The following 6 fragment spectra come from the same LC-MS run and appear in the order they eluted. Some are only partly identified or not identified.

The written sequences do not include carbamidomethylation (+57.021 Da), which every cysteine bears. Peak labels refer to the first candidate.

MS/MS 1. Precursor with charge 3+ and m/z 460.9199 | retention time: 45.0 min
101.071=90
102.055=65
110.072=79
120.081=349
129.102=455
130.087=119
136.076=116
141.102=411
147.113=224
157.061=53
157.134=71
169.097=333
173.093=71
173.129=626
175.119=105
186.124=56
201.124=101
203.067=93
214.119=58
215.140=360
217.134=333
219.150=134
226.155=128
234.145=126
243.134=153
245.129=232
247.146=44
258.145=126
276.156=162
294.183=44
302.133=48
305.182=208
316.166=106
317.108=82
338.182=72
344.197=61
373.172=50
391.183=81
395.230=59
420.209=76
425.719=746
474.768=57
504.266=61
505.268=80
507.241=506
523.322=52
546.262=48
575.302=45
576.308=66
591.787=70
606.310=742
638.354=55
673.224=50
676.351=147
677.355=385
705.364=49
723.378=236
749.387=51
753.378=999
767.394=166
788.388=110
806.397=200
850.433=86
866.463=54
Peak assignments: nothing assigned
Call: not identified
Precursor neutral mass: 1379.738 Da

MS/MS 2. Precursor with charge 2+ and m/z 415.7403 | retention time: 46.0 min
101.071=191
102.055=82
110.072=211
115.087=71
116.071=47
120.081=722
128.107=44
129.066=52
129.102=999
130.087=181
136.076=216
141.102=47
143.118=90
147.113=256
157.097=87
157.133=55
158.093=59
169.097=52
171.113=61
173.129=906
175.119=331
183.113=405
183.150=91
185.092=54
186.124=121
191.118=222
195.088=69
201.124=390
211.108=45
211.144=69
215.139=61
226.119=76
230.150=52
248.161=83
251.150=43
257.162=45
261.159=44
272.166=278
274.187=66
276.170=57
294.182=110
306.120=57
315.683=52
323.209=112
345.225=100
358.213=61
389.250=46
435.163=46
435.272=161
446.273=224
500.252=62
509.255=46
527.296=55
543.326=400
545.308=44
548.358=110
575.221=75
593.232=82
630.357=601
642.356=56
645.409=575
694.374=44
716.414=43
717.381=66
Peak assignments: 158.093 is y1-NH3, 173.129 is a2, 175.119 is y1, 183.113 is b2-H2O, 201.124 is b2, 272.166 is y5++, 315.683 is y6++, 446.273 is y4, 543.326 is y5, 630.357 is y6
Call: TVSPLSAR
P(correct): 60%
Precursor neutral mass: 829.466 Da

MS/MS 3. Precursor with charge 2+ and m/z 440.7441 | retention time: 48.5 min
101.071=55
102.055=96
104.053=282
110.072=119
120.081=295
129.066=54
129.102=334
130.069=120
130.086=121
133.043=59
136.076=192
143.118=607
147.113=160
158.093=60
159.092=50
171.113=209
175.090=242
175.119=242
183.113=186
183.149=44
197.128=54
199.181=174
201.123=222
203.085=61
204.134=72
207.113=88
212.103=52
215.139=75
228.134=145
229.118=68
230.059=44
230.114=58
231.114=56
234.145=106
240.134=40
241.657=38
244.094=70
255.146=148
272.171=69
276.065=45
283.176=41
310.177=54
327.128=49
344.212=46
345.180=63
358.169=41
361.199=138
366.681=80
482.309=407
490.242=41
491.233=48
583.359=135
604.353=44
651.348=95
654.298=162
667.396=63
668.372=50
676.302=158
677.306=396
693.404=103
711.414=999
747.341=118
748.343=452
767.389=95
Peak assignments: 101.071 is imm(Q), 129.102 is y1-H2O, 130.086 is y1-NH3, 136.076 is imm(Y), 147.113 is y1, 199.181 is a2, 310.177 is y2, 654.298 is y5, 767.389 is y6
Call: LLDQTYK
P(correct): 40%
Other candidates: IIDQTYK (40%); LTDFGLSK (10%)
Precursor neutral mass: 879.474 Da

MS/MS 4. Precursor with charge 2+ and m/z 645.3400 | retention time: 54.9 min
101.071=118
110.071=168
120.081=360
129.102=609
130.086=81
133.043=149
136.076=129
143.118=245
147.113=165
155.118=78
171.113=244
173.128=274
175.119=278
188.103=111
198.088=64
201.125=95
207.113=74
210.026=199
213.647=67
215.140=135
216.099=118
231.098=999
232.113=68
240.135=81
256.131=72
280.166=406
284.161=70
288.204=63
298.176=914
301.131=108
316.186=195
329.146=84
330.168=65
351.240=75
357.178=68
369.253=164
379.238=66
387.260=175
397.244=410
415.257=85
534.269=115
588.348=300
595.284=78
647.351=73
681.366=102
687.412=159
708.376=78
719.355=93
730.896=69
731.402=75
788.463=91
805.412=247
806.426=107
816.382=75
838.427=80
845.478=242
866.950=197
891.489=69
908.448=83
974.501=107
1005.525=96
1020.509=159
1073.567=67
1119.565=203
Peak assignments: 101.071 is imm(Q), 143.118 is a2, 171.113 is b2, 175.119 is y1, 534.269 is y5, 647.351 is y6, 805.412 is y8, 1020.509 is y10, 1119.565 is y11
Call: GIVSQGTLGTSNR
P(correct): 70%
Precursor neutral mass: 1288.665 Da

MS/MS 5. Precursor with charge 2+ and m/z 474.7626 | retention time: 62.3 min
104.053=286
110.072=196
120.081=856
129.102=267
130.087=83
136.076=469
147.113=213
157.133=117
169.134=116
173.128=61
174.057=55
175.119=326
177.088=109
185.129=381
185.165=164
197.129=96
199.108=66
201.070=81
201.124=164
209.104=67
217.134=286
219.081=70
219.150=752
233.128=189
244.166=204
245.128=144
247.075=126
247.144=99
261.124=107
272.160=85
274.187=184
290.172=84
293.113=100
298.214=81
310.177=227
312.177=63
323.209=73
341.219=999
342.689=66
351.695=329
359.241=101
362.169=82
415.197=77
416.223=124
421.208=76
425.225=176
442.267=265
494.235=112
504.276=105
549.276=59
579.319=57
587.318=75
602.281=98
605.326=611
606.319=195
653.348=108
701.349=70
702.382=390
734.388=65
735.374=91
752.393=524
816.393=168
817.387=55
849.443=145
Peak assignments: 120.081 is imm(F), 169.134 is a2, 175.119 is y1, 197.129 is b2, 274.187 is y2, 416.223 is y7-H2O++, 425.225 is y7++, 504.276 is y4, 587.318 is y5-H2O, 605.326 is y5, 734.388 is y6-H2O, 735.374 is y6-NH3, 752.393 is y6, 849.443 is y7
Call: VPFTTEVR
P(correct): 95%
Share of listed intensity explained: 28%
Precursor neutral mass: 947.511 Da

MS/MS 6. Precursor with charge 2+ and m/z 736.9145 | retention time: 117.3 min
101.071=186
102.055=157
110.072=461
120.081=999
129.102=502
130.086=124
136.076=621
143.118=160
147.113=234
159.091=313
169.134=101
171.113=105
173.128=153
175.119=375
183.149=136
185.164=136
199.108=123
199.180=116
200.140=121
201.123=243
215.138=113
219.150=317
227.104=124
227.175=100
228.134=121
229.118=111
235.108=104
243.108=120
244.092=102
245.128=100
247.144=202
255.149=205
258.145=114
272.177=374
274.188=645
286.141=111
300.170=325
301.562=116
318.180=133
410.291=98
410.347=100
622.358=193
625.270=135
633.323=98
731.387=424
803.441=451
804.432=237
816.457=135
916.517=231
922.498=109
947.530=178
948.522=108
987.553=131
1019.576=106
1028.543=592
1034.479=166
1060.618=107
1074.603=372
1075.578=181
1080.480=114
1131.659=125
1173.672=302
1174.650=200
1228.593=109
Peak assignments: 159.091 is imm(W), 175.119 is y1, 258.145 is VSA internal, 272.177 is a2, 300.170 is b2, 633.323 is y6, 803.441 is y8, 916.517 is y9, 987.553 is y10, 1074.603 is y11, 1173.672 is y12
Call: WLVSAIGISNTVGR
P(correct): 90%
Share of listed intensity explained: 22%
Precursor neutral mass: 1471.814 Da

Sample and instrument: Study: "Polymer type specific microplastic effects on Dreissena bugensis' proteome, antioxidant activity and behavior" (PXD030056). This one is from Dreissena rostriformis bugensis. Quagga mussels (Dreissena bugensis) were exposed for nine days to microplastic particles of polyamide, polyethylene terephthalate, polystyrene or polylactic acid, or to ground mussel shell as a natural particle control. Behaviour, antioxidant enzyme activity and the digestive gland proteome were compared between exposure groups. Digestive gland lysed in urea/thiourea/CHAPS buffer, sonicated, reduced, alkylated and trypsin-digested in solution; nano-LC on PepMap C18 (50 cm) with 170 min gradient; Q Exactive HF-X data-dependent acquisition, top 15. Recorded for this sample: material: digestive gland. Cleavage enzyme: trypsin. Mass spectrometer: Q Exactive HF-X.